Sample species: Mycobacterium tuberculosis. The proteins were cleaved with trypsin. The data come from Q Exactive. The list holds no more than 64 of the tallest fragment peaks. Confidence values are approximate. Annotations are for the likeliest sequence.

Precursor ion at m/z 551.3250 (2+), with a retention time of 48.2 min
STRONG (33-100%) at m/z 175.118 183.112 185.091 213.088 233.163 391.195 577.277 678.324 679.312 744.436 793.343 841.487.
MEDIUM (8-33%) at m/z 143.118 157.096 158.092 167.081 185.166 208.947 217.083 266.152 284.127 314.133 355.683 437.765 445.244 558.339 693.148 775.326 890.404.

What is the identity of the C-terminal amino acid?
Arginine (R)

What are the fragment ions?
175.118 is y1 +R, 558.339 is y5, 744.436 is y7 +SV, 841.487 is y8 +P, 445.244 is b4, 158.092 is y1-NH3, 233.163 is a2

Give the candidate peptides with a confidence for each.
- LFPSVIAQAR (near certain, 99%)